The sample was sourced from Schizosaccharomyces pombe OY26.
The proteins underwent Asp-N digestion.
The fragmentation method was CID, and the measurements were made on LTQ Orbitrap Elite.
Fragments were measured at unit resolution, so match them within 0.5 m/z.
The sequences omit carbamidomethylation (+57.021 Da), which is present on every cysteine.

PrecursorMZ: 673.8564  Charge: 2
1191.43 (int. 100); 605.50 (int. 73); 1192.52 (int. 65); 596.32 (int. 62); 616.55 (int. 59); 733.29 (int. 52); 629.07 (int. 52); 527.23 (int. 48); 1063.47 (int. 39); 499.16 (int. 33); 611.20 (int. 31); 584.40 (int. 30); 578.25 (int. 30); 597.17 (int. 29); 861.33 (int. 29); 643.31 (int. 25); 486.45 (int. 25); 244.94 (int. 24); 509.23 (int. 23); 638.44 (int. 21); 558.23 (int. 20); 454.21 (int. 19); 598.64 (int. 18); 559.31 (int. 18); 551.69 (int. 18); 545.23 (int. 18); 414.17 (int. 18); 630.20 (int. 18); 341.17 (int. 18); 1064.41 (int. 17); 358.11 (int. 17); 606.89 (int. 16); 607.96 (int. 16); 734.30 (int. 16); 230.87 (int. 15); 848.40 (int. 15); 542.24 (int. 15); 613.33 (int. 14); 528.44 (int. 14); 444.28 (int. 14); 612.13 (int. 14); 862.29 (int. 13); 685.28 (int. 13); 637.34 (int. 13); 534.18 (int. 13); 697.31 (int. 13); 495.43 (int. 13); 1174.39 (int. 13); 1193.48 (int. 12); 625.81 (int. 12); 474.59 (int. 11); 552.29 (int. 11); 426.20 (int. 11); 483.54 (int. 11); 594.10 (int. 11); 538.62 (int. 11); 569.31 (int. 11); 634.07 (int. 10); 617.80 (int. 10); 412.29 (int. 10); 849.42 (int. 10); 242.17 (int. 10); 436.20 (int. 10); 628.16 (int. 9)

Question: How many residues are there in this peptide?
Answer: Residue count: 11.

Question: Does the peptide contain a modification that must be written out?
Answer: No, none to report.

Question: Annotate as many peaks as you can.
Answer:
412.29	y3
499.16	y4
733.29	y6
861.33	y7
495.43	y8 2+
551.69	y9 2+
616.55	y10 2+
244.94	b2
358.11	b3
685.28	b6
848.40	b7
1063.47	b9
1191.43	b10
596.32	b10 2+
734.30	y6 13C
849.42	b7 13C
862.29	y7 13C
1064.41	b9 13C
1192.52	b10 13C

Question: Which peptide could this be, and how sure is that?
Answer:
  DEIQKAYSKKH, probability 99%